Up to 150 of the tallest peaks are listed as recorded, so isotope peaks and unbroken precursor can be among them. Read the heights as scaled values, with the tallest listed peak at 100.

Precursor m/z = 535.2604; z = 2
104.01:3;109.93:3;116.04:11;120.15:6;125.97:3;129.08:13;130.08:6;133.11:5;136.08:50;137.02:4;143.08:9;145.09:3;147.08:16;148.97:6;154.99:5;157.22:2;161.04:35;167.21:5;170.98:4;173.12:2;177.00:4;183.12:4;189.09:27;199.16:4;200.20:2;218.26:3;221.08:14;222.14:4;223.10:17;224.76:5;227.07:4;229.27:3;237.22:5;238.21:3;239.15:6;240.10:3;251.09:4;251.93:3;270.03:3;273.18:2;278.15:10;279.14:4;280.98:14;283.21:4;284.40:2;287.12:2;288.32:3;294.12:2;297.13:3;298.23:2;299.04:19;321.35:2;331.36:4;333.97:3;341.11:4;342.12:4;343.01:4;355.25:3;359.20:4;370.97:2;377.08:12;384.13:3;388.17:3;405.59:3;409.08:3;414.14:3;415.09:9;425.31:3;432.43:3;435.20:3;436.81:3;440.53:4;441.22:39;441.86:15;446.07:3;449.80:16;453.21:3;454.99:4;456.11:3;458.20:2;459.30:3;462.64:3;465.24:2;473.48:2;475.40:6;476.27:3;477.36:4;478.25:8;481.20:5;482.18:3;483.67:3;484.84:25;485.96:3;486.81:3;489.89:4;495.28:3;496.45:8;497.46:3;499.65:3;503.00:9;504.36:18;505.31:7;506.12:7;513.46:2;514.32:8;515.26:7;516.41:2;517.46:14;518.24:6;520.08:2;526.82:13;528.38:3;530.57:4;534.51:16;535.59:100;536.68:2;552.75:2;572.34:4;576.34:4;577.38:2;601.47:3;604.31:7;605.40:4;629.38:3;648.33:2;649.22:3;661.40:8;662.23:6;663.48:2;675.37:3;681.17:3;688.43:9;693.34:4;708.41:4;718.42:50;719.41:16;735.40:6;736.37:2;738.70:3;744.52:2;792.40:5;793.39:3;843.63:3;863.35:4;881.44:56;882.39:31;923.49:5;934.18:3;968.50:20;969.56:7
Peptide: TSYGFHVMK, secure, 99%
PTMs: none; Calculated mass: 1068.5063 Da; Mass error: -0.0 ppm; Intensity explained: 40%; Bond coverage: 8 of 8; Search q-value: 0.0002; Protein: PpiC-type peptidyl-prolyl cis-trans isomerase (Ccel_0751, B8I7X2); Position in protein: 288-296; Organism: Ruminiclostridium cellulolyticum; Observed mass: 1068.506 Da
Peak labels:
y1 +K 147.08
y2 +M 278.15
y3 +V 377.08
y4 +H 514.32
y5 +F 661.40
y6 +G 718.42
y7 +Y 881.44
y7^2+ 441.22
y8 +S 968.50
y8^2+ 484.84
b2 +TS 189.09
b4 +YG 409.08
b6 +FH 693.34
b7 +V 792.40
b8 +M 923.49
y1-H2O 129.08
y3-H2O 359.20
b6-H2O 675.37
a2 161.04
imm(M) 104.01
imm(F) 120.15
imm(Y) 136.08
y6 iso1 719.41
b7 iso1 793.39
y7 iso1 882.39
y8 iso1 969.56

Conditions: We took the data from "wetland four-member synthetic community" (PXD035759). The sample: organism: Ruminiclostridium cellulolyticum + Desulfovibrio vulgaris + Methanospirillum hungatei + Methanosaeta concilii; strain: H10 + Hildenborough + JF-1 + GP6; material: cells (quad-culture cell pellet); medium: modified VM medium with 10 g/L cellulose. Protease: trypsin. Instrument: LTQ Orbitrap Elite (fragmentation by HCD). MS2 resolution: low (0.5 m/z tolerance).